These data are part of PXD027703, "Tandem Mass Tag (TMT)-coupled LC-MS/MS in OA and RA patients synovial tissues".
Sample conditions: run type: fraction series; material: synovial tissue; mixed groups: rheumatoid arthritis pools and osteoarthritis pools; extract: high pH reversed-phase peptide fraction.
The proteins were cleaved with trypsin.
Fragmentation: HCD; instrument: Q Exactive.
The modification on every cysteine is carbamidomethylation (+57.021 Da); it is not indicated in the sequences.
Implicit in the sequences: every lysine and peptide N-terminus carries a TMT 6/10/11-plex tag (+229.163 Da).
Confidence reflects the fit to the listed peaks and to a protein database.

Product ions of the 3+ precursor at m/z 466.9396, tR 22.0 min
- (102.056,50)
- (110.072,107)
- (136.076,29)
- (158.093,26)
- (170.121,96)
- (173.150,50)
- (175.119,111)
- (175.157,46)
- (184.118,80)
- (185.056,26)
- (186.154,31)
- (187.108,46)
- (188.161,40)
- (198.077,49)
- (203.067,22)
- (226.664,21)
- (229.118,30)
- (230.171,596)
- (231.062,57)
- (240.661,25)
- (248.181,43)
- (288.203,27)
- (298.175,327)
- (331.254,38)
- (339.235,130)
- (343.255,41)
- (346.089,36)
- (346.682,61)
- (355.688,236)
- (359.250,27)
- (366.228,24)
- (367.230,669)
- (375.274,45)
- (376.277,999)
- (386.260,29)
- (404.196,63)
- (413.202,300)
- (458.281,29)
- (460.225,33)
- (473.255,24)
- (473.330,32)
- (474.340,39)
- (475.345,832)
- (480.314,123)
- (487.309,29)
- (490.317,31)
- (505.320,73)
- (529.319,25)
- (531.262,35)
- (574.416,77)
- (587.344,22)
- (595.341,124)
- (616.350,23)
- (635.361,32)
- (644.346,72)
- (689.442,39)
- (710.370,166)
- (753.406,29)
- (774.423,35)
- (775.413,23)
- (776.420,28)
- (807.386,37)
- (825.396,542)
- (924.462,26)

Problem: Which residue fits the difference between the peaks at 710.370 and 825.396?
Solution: A gap of 115.026 fits aspartate (D), residue mass 115.027.

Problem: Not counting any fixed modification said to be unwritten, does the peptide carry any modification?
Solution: Affirmative: deamidation on N3.

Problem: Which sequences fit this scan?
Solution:
* HLN(deam)DDVVK	99%

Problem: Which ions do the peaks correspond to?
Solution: immonium H at 110.072 | b1++ at 184.118 | internal N(deam)D-CO at 203.067 | internal LN(deam) at 229.118 | cleaved tag at 230.171 | internal N(deam)D at 231.062 | b2++ at 240.661 | b3++ at 298.175 | a1+ at 339.235 | internal N(deam)DD at 346.089 | b4-H2O++ at 346.682 | b4++ at 355.688 | y1-NH3+ at 359.250 | b1+ at 367.230 | y1+ at 376.277 | b5-H2O++ at 404.196 | b5++ at 413.202 | y2+ at 475.345 | b2+ at 480.314 | y3+ at 574.416 | b3+ at 595.341 | y4+ at 689.442 | b4+ at 710.370 | b5-H2O+ at 807.386 | b5+ at 825.396 | b6+ at 924.462

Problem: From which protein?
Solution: Caveolin-1 (CAV1, Q03135), residues 58 to 65.

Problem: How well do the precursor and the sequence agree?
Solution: Theory gives m/z 466.9380; the error is then +3.5 ppm.

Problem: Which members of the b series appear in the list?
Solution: b1, b2, b3, b4, b5 and b6.

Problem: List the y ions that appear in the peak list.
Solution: y1, y2, y3 and y4.